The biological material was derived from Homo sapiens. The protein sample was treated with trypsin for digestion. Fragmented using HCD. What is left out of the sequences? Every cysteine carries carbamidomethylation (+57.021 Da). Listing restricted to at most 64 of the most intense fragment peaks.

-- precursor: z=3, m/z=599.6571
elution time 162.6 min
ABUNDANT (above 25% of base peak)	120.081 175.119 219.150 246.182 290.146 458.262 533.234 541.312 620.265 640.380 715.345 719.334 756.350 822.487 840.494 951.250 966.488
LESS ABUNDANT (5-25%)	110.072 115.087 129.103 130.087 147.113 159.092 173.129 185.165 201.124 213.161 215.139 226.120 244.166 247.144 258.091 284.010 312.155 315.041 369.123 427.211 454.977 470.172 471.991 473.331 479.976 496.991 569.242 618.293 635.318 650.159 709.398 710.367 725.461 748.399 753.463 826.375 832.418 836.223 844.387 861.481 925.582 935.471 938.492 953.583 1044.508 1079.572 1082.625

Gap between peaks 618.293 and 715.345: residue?
Measured gap 97.052 versus residue mass 97.053: a match to proline (P).

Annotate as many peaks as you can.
[(129.10, "y1-H2O"), (130.09, "y1-NH3"), (147.11, "y1"), (246.18, "y2"), (312.16, "internal PDV"), (458.26, "y4"), (470.17, "internal PCPD"), (541.31, "b5"), (569.24, "internal PCPDV"), (618.29, "y5"), (640.38, "b6"), (710.37, "b13-NH3 2+"), (715.35, "y6"), (753.46, "b7"), (822.49, "b8-H2O"), (826.38, "y7-H2O"), (840.49, "b8"), (844.39, "y7"), (925.58, "a9"), (953.58, "b9"), (1044.51, "y9"), (1082.63, "b10")]

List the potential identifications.
VRLGDVISIQ[Deamidated]PCPDVK 0.99

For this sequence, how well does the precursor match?
The mass error is -0.4 ppm, as the calculated m/z is 599.6573.

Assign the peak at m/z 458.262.
Peak at m/z 458.262, assigned y4: the last 4 residues (PDVK), charge 1+.